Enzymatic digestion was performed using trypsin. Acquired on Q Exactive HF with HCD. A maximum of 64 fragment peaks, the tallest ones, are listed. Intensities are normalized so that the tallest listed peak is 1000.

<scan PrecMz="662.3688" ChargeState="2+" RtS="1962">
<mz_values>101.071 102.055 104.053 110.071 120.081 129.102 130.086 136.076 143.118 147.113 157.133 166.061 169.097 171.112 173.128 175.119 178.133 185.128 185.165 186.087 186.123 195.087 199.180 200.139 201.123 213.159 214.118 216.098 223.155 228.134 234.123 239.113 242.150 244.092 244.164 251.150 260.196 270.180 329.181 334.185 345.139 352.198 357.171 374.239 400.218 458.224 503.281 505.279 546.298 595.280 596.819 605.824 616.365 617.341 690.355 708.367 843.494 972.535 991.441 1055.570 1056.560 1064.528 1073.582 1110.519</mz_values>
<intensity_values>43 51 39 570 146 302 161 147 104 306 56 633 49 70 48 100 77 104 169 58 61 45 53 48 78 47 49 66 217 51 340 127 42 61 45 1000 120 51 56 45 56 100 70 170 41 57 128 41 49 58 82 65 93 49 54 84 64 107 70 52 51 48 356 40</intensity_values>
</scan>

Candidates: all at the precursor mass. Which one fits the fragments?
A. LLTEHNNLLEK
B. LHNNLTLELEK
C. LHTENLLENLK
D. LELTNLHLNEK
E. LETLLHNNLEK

C, i.e. LHTENLLENLK.

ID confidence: secure
Explained peaks:
mz,ion
147.113,y1
260.196,y2
374.239,y3
503.281,y4
616.365,y5
843.494,y7
972.535,y8
1073.582,y9
605.824,y10²⁺
251.150,b2
352.198,b3
595.280,b5
708.367,b6
1064.528,b9
129.102,y1-H2O
130.086,y1-NH3
1055.570,y9-H2O
1056.560,y9-NH3
596.819,y10-H2O²⁺
334.185,b3-H2O
690.355,b6-H2O
223.155,a2
200.139,internal-NL-CO
216.098,internal-EN-CO
228.134,internal-NL
239.113,internal-HT
244.092,internal-EN
345.139,internal-TEN
458.224,internal-TENL
102.055,imm E
110.071,imm H